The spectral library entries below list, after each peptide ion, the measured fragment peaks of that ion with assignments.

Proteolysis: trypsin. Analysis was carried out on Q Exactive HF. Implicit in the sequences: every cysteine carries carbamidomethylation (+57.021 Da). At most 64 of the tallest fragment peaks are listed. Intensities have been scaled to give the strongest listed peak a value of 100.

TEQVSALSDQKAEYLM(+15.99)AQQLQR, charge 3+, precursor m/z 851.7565
1367.66; I=14
1366.68; I=36 <y11>
1303.66; I=34
1302.68; I=32 <y11-CH4SO>
1295.64; I=27 <y10>
1232.65; I=11
1167.60; I=10
1102.60; I=13 <y9-CH4SO>
1098.06; I=14 <y19++>
1049.02; I=34
1048.53; I=11 <y18++>
1017.02; I=24 <y18-CH4SO++ 13C>
1016.52; I=10 <y18-CH4SO++>
1005.01; I=13 <y17++>
1003.54; I=11 <y8>
988.44; I=11
939.53; I=13 <y8-CH4SO>
912.95; I=12 <y15++>
890.44; I=32 <y7>
882.37; I=10
826.45; I=33 <y7-CH4SO>
811.92; I=11 <y13++>
743.41; I=42 <y6>
672.37; I=30 <y5>
598.28; I=8 <b6-H2O>
555.48; I=8
544.32; I=12 <y4>
458.22; I=10 <b4>
416.26; I=11 <y3>
359.15; I=100 <b3>
331.12; I=7
303.18; I=13 <y2>
258.10; I=7
240.13; I=15
240.10; I=13
231.10; I=51 <b2>
228.13; I=9 <internal QV>
203.10; I=51 <a2>
200.14; I=15 <internal KA>
175.12; I=27 <y1>
168.06; I=6
Match confidence: 99%

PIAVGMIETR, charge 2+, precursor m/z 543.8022
989.54; I=20 <y9>
879.48; I=3
878.45; I=18
876.46; I=100 <y8>
859.44; I=8
805.42; I=27 <y7>
706.35; I=48 <y6>
659.31; I=5
649.33; I=4 <y5>
518.29; I=3 <y4>
381.25; I=3 <b4>
353.25; I=5 <a4>
282.18; I=40 <b3>
276.17; I=22 <y2>
228.13; I=2 <internal AVG>
217.14; I=2
211.14; I=39 <b2>
185.13; I=3 <internal IA>
183.15; I=93 <a2>
175.12; I=13 <y1>
165.97; I=2
158.09; I=2 <y1-NH3>
Match confidence: 99%